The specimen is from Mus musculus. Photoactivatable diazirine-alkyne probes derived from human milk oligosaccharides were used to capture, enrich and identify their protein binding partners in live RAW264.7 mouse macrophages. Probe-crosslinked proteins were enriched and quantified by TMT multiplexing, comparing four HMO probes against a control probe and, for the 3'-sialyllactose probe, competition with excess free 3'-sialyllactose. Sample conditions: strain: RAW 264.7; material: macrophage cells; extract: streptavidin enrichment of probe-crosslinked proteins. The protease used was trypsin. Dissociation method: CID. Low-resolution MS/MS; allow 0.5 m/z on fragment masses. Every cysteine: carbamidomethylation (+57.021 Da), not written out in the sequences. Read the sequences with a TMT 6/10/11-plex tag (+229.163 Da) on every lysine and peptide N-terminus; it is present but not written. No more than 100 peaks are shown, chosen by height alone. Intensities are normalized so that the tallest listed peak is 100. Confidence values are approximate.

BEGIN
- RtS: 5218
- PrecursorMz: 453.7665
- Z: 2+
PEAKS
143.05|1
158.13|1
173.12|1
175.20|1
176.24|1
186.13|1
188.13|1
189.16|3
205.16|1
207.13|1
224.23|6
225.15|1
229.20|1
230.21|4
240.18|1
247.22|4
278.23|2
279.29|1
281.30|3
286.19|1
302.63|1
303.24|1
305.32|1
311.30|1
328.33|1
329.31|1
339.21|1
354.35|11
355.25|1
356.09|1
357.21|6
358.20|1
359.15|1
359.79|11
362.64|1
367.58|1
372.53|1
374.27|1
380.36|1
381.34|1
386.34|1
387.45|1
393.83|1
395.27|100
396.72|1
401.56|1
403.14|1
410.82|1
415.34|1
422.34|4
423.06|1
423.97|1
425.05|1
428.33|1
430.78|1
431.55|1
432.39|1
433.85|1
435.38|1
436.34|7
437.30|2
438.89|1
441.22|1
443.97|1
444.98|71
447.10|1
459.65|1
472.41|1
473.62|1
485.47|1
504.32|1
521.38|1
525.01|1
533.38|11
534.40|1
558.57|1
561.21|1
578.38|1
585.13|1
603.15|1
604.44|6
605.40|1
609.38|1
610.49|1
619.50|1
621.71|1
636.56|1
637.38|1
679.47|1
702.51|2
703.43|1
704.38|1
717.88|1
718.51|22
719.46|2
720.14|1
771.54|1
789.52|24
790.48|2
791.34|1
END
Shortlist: {"VGFANAV": "99%"}
Modified residues: only the fixed ones
Calculated monoisotopic mass: 905.5174 Da
Precursor error: +1.2 ppm
Intensity explained: 45%
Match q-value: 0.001
Protein: Cathepsin D (Ctsd, P18242)
Order not shown by the fragments: V1-F3
Ions assigned: 189.16 [y2 +AV] | 533.38 [b3 +VGF] | 604.44 [b4 +A] | 718.51 [b5 +N] | 789.52 [b6 +A] | 357.21 [y4-NH3] | 444.98 [parent-H2O^2] | 358.20 [y4-NH3 isotope] | 534.40 [b3 isotope] | 605.40 [b4 isotope] | 719.46 [b5 isotope] | 790.48 [b6 isotope]